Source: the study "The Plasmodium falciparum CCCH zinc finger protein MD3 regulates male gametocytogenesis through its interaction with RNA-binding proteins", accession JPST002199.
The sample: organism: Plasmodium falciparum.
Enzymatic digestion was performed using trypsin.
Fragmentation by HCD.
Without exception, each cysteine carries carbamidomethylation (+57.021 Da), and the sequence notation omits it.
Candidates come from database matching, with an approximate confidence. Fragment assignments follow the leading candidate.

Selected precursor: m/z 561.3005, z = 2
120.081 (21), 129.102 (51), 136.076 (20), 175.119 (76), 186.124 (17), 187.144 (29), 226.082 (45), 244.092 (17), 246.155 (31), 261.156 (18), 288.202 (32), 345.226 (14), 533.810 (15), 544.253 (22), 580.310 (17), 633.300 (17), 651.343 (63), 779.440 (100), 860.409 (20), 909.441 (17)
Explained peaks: {"y(1)": 175.12, "y(2)": 288.20, "y(4)": 580.31, "y(5)": 651.34, "y(6)": 779.44, "b(2)": 244.09, "b(2)-H2O": 226.08, "Y immonium": 136.08}
Candidates:
1. [Acetyl]-SNVKAYELR 99%
Molecular formula: C49H80N14O16
Calculated mass: 1120.5877 Da
Bonds covered: 6 of 8
Precursor neutral mass: 1120.586 Da
Order not fixed by the main ion series: S1-N2, Y6-E7